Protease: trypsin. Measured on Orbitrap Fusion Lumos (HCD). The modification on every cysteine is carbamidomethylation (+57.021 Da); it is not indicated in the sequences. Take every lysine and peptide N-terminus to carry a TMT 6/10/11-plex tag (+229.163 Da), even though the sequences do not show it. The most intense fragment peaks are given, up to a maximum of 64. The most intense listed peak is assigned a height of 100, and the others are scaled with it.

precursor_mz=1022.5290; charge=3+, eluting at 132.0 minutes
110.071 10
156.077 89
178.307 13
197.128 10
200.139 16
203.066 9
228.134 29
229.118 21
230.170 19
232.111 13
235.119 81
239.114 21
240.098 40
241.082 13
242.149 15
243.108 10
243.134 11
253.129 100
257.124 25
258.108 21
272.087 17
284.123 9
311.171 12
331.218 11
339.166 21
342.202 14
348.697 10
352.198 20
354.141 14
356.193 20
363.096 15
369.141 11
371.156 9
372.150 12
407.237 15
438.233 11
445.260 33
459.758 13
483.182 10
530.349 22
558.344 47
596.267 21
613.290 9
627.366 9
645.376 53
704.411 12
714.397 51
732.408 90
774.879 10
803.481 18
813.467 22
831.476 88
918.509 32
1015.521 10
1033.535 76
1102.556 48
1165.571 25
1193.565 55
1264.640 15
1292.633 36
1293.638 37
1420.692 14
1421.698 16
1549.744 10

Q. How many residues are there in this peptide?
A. The peptide is 25 residues long.

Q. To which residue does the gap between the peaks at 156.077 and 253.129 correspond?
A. Here the gap is 97.052, a match for proline (P) with its residue mass of 97.053.

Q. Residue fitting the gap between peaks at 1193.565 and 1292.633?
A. Observed 99.068, residue mass 99.068, matched to valine (V).

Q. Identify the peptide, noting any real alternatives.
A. TNLSSVSDCVQQVVELLQEQNIVPH [0.99]

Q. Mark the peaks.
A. imm(H) 110.071; y1 156.077; int. VP 197.128; int. NL-CO 200.139; int. SD 203.066; int. NL 228.134; int. VE 229.118; whole tag 230.170; y2-H2O 235.119; int. QE-H2O 240.098; int. LQ 242.149; int. QN 243.108; int. EL 243.134; y2 253.129; int. QQ 257.124; int. QE 258.108; b1 331.218; int. VEL 342.202; y3 352.198; int. EQN-H2O 354.141; int. VQQ 356.193; int. SDC 363.096; int. EQN 372.150; b2 445.260; a3 530.349; b3 558.344; b4-H2O 627.366; b4 645.376; a5 704.411; b5-H2O 714.397; b5 732.408; a6 803.481; b6-H2O 813.467; b6 831.476; b7 918.509; b8-H2O 1015.521; b8 1033.535; a9 1165.571; b9 1193.565; a10 1264.640; b10 1292.633; b10 13C 1293.638; b11 1420.692; b11 13C 1421.698

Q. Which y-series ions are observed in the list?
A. y1, y2 and y3.